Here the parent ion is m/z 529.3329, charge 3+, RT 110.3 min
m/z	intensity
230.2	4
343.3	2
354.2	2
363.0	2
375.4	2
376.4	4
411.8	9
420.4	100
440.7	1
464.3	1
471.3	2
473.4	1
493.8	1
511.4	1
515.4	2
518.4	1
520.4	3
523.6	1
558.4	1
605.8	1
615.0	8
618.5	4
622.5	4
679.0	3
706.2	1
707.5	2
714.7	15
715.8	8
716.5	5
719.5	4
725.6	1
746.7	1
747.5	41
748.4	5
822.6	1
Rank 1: (tmt)-LQFEPPLRK(tmt)
Certainty: 99%
Alternatives: none found
PTMs: a TMT 6/10/11-plex tag on the N-terminus and a TMT 6/10/11-plex tag on K9
Error: +0.7 ppm
Protein: Mitogen-activated protein kinase kinase kinase kinase 5 (MAP4K5, Q9Y4K4)
Species: Homo sapiens
Neutral mass: 1584.977 Da
Order taken from the database: P5-R8
Fragment matches: y1+ at 376.4; y5++ at 420.4; b2+ at 471.3; b3+ at 618.5; y8++ at 622.5; b4+ at 747.5; b4+ iso1 at 748.4

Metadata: Source species: Homo sapiens. Sample conditions: run type: fraction series; strain: Jurkat; material: cells; health: T-cell acute lymphoblastic leukemia cell line; time: 4 hours; tmt channels: vehicle (DMSO) x3, ALV1 1 µM, ALV2 1 µM; fraction: 19. Proteins were cut into peptides with trypsin. Which instrument and fragmentation? Orbitrap Fusion Lumos and CID. The fragment scans are low resolution (about ±0.5 m/z).